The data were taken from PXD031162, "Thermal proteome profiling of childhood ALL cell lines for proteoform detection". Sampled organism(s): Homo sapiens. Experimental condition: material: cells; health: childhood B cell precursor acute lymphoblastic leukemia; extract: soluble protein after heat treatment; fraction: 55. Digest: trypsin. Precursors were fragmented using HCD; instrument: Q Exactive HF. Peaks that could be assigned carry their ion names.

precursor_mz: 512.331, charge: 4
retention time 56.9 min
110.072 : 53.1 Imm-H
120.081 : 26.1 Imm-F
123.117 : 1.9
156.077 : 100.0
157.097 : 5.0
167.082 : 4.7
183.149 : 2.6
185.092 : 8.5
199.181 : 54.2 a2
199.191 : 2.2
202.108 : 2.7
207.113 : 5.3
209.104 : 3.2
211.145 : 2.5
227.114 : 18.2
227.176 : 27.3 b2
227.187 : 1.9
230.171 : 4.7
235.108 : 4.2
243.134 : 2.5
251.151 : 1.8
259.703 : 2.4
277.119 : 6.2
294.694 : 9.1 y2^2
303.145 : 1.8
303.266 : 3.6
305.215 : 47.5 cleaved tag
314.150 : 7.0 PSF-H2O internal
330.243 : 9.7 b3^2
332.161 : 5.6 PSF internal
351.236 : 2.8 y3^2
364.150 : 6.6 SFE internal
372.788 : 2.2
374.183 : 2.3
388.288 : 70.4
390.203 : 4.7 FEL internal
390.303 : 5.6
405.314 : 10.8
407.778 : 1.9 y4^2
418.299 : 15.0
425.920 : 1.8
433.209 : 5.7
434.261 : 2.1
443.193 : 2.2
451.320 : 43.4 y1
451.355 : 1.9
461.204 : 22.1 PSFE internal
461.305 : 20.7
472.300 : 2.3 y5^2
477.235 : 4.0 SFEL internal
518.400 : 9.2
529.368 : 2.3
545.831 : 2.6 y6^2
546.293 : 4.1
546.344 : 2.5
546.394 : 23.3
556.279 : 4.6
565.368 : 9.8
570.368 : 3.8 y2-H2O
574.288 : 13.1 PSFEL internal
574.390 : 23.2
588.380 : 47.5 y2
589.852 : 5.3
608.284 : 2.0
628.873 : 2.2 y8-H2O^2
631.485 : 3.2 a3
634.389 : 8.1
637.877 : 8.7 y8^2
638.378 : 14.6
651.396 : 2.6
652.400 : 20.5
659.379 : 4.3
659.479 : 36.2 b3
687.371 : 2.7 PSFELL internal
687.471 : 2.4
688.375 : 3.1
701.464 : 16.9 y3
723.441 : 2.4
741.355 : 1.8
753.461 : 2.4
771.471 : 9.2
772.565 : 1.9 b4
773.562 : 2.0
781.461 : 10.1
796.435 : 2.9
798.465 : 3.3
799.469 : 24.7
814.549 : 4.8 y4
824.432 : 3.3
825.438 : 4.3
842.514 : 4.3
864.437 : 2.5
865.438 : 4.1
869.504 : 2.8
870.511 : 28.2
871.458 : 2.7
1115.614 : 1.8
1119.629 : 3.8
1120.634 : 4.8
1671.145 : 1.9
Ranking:
1. ILK[TMTpro]LPSFELLHK[TMTpro] (firm)
Modified residues: a TMTpro tag on K3 and a TMTpro tag on K12
Intensity explained: 44%
Cleavages seen: 9 of 11
Protein: DNA damage-binding protein 1 (DDB1, Q16531)
Organism: Homo sapiens
Precursor neutral mass: 2045.295 Da
Residues whose order the peaks leave open: P5-S6